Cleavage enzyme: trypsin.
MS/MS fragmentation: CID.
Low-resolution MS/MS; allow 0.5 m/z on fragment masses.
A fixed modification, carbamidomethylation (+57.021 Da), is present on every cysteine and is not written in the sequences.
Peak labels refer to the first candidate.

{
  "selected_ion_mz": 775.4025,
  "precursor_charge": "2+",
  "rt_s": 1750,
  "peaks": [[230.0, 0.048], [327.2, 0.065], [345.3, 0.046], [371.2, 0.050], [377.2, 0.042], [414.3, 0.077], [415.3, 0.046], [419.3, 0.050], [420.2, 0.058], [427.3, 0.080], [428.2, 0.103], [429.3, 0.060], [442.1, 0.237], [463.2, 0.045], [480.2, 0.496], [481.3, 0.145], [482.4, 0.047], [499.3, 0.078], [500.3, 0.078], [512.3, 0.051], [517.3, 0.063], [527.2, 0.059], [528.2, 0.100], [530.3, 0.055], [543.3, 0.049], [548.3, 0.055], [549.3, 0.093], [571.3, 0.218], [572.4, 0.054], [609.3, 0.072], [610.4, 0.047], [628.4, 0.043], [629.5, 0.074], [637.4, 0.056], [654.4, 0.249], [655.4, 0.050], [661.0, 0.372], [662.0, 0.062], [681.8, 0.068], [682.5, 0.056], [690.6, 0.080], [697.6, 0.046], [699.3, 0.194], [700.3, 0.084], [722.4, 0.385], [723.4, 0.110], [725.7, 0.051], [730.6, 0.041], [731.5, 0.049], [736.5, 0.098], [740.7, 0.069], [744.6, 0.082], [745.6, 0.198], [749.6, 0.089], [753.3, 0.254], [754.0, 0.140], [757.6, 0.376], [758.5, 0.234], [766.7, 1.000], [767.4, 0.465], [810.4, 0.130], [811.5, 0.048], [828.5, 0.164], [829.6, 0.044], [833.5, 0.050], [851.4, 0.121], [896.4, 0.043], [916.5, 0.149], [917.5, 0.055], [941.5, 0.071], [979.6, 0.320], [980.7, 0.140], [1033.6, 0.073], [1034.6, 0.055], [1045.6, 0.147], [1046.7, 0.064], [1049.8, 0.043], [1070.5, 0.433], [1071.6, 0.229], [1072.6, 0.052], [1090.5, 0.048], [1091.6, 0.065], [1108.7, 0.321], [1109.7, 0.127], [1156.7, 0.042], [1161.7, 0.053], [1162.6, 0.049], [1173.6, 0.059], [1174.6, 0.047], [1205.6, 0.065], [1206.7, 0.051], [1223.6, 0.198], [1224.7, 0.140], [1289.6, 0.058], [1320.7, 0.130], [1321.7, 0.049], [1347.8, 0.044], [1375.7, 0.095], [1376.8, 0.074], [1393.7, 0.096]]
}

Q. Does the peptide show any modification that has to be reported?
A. No modifications to list.

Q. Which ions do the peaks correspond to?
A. y4 (480.2) | y5 +E (609.3) | y6 +L (722.4) | y7 +E (851.4) | y8 +K (979.6) | y9 +E (1108.7) | y10 +D (1223.6) | y11 2+ +R (690.6) | b3 +VAR (327.2) | b4 +D (442.1) | b5 +E (571.3) | b6 +K (699.3) | b7 +E (828.5) | b8 +L (941.5) | b9 +E (1070.5) | b12 +TGF (1375.7) | y4-NH3 (463.2) | y7-H2O (833.5) | y9-H2O (1090.5) | y9-NH3 (1091.6) | y10-H2O (1205.6) | b7-H2O (810.4) | a5 (543.3) | parent-H2O 2+ (766.7) | y4 isotope (481.3) | b5 isotope (572.4) | b6 isotope (700.3) | y6 isotope (723.4) | b7-H2O isotope (811.5) | b7 isotope (829.6) | y8 isotope (980.7) | b9 isotope (1071.6) | y9 isotope (1109.7) | y10-H2O isotope (1206.7) | y10 isotope (1224.7) | b12 isotope (1376.8)

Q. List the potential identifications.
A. VARDEKELETGFR, 0.99

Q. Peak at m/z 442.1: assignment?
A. m/z 442.1 corresponds to b4, i.e. the first 4 residues (VARD), charge 1+.

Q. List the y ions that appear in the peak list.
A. y4, y5, y6, y7, y8, y9, y10 and y11.

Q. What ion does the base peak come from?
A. mz=766.7; ion=parent-H2O 2+; description=the whole peptide after loss of water